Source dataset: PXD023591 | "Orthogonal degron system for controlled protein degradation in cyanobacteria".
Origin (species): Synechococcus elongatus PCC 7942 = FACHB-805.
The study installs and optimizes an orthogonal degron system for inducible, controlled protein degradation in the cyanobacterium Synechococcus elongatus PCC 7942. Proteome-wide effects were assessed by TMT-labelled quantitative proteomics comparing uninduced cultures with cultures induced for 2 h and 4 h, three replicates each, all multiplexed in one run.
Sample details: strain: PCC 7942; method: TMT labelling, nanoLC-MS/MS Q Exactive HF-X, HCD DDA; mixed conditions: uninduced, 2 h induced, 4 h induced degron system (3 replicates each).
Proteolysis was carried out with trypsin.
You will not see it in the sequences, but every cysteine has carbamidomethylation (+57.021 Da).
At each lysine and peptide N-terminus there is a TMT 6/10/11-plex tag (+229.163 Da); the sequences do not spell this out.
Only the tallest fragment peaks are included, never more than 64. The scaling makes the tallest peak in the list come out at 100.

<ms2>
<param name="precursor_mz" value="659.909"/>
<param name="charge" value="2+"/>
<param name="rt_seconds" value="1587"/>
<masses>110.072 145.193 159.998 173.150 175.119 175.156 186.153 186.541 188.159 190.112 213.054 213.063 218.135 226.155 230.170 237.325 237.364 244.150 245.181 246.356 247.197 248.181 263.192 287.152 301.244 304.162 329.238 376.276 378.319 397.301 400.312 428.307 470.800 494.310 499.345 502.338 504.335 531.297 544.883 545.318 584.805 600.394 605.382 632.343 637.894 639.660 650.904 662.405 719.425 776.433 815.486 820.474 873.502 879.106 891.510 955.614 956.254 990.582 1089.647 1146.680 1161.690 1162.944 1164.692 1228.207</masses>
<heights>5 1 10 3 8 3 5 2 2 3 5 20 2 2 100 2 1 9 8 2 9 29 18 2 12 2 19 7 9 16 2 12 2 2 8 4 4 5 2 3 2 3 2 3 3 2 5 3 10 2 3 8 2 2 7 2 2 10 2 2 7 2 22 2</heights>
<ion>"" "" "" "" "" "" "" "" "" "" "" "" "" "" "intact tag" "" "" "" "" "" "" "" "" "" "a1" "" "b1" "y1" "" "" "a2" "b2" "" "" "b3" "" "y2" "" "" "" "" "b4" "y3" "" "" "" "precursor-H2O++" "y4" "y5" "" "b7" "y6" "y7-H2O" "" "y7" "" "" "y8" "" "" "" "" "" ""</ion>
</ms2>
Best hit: VVATGGTQK (very strong)
Mods: only the fixed ones
Molecular formula: C52[13C]8H105N13[15N]2O17
Theoretical neutral mass: 1317.8022 Da
Share of listed intensity explained: 47%
Bonds covered: 8 of 8
Neutral mass: 1317.803 Da
Order not fixed by the main ion series: none